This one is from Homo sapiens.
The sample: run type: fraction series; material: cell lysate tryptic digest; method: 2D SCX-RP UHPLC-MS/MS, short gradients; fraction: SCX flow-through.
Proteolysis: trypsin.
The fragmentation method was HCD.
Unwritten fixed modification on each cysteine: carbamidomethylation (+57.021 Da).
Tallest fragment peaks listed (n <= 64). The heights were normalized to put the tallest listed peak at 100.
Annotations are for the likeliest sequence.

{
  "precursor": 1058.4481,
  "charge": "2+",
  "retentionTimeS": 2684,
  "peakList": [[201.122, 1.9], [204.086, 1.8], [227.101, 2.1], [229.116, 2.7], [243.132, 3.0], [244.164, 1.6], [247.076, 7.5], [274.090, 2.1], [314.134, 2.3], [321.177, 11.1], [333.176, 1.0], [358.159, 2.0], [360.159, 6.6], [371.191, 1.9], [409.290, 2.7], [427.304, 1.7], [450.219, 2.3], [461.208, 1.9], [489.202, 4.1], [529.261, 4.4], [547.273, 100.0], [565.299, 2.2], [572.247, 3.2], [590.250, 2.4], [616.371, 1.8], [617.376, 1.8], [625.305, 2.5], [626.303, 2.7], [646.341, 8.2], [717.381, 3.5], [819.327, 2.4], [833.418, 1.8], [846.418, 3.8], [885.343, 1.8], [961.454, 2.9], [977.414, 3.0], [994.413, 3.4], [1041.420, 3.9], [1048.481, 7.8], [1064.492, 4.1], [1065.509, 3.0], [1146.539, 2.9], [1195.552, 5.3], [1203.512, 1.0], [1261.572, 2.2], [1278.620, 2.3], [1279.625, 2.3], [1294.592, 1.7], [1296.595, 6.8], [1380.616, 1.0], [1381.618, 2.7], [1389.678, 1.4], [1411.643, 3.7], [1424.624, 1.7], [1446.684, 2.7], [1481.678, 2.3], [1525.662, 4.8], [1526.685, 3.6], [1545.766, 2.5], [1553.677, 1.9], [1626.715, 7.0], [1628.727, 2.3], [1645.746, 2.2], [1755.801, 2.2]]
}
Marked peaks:
| m/z | ion |
|---|---|
| 547.273 | y5 |
| 321.177 | y3 |
| 646.341 | y6 |
| 1048.481 | y10 |
| 247.076 | b2 |
| 1626.715 | y15 |
| 1296.595 | y12 |
| 360.159 | b3 |
| 1195.552 | y11 |
| 1525.662 | y14 |
| 529.261 | y5-H2O |
| 489.202 | b4 |
| 846.418 | y8 |
| 1411.643 | y13 |
| 717.381 | y7 |
| 572.247 | b5-H2O |
| 961.454 | y9 |
| 229.116 | int DI |
| 590.250 | b5 |
| 819.327 | b7 |
| 450.219 | y4 |
| 314.134 | int PES |
| 227.101 | int PE |
| 358.159 | int DIE |
| 201.122 | int DI-CO |
| 461.208 | a4 |
Best match: MDIETNDTFSDEAVPESSK at M+1
Confidence: 0.90
Calculated monoisotopic mass: 2113.8998 Da; Explained intensity: 71%; Protein match: Nibrin (NBN, O60934); Protein positions: 595-613; Species: Homo sapiens